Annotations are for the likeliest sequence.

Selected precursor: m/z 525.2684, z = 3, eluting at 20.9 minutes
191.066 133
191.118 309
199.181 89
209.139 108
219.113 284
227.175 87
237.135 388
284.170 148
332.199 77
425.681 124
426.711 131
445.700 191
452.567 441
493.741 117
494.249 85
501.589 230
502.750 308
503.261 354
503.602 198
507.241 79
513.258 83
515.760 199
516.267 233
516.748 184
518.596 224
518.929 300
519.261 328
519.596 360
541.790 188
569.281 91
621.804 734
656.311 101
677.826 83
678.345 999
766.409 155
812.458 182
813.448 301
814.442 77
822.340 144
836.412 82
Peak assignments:
569.281  y4
656.311  y5 +S
541.790  y9^2+
621.804  y10^2+ +C[Carbamidomethyl]
678.345  y11^2+ +I
452.567  y11^3+
501.589  y12^3+ +F
219.113  b2 +AF
332.199  b3 +I
503.261  b9^2+
494.249  b9-18^2+
191.118  a2
519.261  precursor-18^3+
519.596  precursor-17^3+
Sequences that fit: {"AFIC[Carbamidomethyl]GKQLSEHQR": "strong"}
Mods: carbamidomethylation on C4
Molecular formula: C67H108N22O20S
Theoretical neutral mass: 1572.7831 Da
Bonds covered: 6 of 12
Neutral mass: 1572.783 Da

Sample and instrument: Precursor fragmentation: HCD. Origin: chemical peptide synthesis.